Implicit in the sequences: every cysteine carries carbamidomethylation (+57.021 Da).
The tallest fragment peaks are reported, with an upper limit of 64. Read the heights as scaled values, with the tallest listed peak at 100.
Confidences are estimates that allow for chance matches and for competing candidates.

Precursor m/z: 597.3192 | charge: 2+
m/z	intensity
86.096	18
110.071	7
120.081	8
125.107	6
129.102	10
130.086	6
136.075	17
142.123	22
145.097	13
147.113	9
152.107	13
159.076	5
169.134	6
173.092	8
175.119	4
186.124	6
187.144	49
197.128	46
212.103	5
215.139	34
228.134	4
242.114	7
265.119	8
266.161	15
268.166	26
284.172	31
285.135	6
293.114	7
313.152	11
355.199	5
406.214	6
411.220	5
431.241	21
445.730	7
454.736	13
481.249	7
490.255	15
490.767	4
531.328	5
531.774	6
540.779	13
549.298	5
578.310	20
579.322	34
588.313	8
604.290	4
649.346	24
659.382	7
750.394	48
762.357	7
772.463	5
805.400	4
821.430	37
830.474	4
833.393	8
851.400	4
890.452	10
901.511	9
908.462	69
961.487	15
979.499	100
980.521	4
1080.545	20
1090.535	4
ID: LTASATAFFHK
Match confidence: 99%
PTMs: none
Formula: C56H84N14O15
Calculated mass: 1192.6241 Da
Mass error: -0.2 ppm
Backbone bonds with an ion: 10 of 10
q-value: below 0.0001
Source protein: GYF domain-containing protein (KIW84_076767, A0A9D4VXE0)
Observed mass: 1192.624 Da
Explained peaks:
mz,ion
979.499,y9
908.462,y8
187.144,a2
750.394,y6
197.128,b2-H2O
821.430,y7
215.139,b2
284.172,y2
268.166,b3-H2O
649.346,y5
431.241,y3
578.310,y4
1080.545,y10
86.096,imm(L/I)
961.487,y9-H2O
490.255,y9^2
266.161,y2-H2O
454.736,y8^2
540.779,y10^2
145.097,TA-CO internal
129.102,y1-H2O
890.452,y8-H2O
147.113,y1
173.092,TA internal
120.081,imm(F)
588.313,precursor-H2O^2
481.249,y9-H2O^2
110.071,imm(H)
445.730,y8-H2O^2
531.774,y10-H2O^2
285.135,FH internal
130.086,y1-NH3
355.199,b4-H2O
159.076,AS internal
411.220,y7^2

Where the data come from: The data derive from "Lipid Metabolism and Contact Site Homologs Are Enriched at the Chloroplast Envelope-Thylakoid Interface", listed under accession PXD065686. Sample: Lathyrus oleraceus. The sample: material: chloroplast membrane fraction; extract: sucrose gradient membrane fraction, in-gel tryptic digest. Digestion enzyme: trypsin. Instrument | Orbitrap Eclipse.